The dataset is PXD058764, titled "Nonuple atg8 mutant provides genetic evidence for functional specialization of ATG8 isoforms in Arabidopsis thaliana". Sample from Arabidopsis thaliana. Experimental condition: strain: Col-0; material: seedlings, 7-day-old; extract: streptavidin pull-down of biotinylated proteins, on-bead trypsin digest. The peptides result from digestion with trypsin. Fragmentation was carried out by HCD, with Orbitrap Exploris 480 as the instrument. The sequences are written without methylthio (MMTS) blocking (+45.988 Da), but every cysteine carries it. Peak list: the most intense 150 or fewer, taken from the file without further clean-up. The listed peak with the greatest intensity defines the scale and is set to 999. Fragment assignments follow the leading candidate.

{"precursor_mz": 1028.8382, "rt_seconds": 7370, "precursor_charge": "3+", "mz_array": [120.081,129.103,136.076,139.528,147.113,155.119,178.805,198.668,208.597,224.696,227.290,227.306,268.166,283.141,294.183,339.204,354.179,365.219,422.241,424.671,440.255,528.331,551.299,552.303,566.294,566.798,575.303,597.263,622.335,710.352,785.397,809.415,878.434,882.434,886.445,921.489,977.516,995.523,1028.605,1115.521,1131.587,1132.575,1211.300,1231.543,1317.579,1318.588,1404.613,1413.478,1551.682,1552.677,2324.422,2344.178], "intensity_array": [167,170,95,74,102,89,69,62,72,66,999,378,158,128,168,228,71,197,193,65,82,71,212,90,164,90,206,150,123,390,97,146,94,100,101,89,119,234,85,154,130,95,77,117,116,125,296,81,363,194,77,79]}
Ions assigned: 147.113 y1 +K, 294.183 y2 +F, 365.219 y3 +A, 551.299 y4 +W, 622.335 y5 +A, 785.397 y6 +Y, 886.445 y7 +T, 1115.521 y10 +GGD, 1317.579 y12 +SD, 1404.613 y13 +S, 1551.682 y14 +F, 440.255 b5, 882.434 b9, 995.523 b10 +L, 129.103 y1-H2O, 268.166 b3-H2O, 422.241 b5-H2O, 977.516 b10-H2O, 283.141 PGQ internal, 339.204 PLQ internal, 354.179 PGQA internal, 597.263 PGQANE internal, 120.081 imm. F, 136.076 imm. Y, 552.303 y4 isotope, 1318.588 y12 isotope, 1552.677 y14 isotope
Call: VSVPGQANELPLQTVFSSDGGDTYAWAFK
Confidence: tentative, 50%
Other possibilities: VSVPGQANELPIQTVFSSDGGDTYAWAFK (tentative, 50%)
Leucine and isoleucine cannot be told apart here.